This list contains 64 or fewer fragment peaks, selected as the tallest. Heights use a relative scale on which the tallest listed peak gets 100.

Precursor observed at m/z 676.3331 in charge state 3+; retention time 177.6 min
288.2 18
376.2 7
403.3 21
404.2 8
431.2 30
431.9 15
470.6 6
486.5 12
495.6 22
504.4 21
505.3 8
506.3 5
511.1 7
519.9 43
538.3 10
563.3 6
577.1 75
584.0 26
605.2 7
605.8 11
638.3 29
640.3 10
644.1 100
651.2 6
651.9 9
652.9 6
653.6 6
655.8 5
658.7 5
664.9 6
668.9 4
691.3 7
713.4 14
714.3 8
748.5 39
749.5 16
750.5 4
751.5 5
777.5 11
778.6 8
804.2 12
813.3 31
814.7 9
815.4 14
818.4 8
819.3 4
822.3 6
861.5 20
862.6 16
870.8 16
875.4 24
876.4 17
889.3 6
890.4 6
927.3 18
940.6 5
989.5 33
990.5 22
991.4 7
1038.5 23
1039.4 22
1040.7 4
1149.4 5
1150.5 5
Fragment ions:
- 288.2: y_2
- 403.3: y_3
- 404.2: y_3 isotope
- 486.5: b_7-H2O²⁺
- 495.6: b_7²⁺
- 504.4: y_4
- 505.3: y_4 isotope
- 519.9: y_8²⁺
- 563.3: b_3
- 577.1: b_8²⁺
- 584.0: y_9²⁺
- 640.3: y_10²⁺
- 644.1: prec-H3PO4³⁺
- 668.9: y_11²⁺
- 691.3: b_4
- 713.4: b_11-H3PO4²⁺
- 748.5: b_5
- 749.5: b_5 isotope
- 777.5: y_7-H3PO4
- 804.2: b_12-H2O²⁺
- 813.3: b_12²⁺
- 818.4: y_6
- 819.3: y_6 isotope
- 861.5: b_6
- 870.8: b_13²⁺
- 875.4: y_7
- 876.4: y_7 isotope
- 927.3: b_14²⁺
- 989.5: b_7
- 990.5: b_7 isotope
- 1038.5: y_8
Best candidate: [TMT6plex]-YLGQGLQYGS[Phospho]FTDLR
Estimated confidence: fairly high
Next best: [TMT6plex]-YLGQGLQYGSFT[Phospho]DLR [very low]
Positional isomers that this scan does not fully resolve.
Molecular formula: C86[13C]4H137N21[15N]O29P | Calculated monoisotopic mass: 2025.9764 Da | Error: +0.5 ppm | Explained intensity: 70% | Cleavages seen: 11 of 14 | Organism: Mus musculus | Neutral mass: 2025.977 Da | Residues whose order the peaks leave open: Y1-G3, S10-F11

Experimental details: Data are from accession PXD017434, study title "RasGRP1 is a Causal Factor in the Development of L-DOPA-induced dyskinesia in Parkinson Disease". Sample: Mus musculus. Conditions of this sample: material: striatum; treatment: L-DOPA; extract: phosphopeptide enrichment (Fe-NTA). Enzyme: trypsin. Instrument = Orbitrap Fusion; fragmentation = CID. MS2 resolution: low (0.5 m/z tolerance).